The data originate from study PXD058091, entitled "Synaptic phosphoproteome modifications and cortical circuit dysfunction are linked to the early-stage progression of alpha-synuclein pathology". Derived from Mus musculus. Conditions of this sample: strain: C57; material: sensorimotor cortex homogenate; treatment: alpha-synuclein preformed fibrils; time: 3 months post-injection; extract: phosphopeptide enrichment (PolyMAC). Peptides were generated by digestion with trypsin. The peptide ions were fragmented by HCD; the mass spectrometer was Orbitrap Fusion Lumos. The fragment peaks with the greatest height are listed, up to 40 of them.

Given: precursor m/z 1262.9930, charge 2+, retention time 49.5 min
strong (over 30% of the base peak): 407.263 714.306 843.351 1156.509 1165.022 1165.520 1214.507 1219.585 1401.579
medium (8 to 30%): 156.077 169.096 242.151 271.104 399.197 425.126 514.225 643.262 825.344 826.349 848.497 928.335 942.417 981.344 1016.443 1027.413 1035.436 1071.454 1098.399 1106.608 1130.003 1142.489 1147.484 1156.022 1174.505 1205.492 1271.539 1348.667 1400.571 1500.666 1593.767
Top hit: AGLEDS(ph)EEDVEEAEVEAEDKDH
Probability: 0.99
PTMs: phosphorylation on S6 | Monoisotopic mass: 2523.9650 Da | Share of listed intensity explained: 42% | Cleavages seen: 13 of 21 | Precursor neutral mass: 2523.971 Da | Order taken from the database: A1-L3, E4-V10
Annotated peaks:
  156.077 y1+ +H
  271.104 y2+ +D
  399.197 y3+ +K
  514.225 y4+ +D
  643.262 y5+ +E
  714.306 y6+ +A
  843.351 y7+ +E
  942.417 y8+ +V
  1071.454 y9+ +E
  1142.489 y10+ +A
  1271.539 y11+ +E
  1400.571 y12+ +E
  242.151 b3+ +AGL
  825.344 y7-H2O+
  928.335 b9-H3PO4+
  1027.413 b10-H3PO4+
  1401.579 y12+ M+1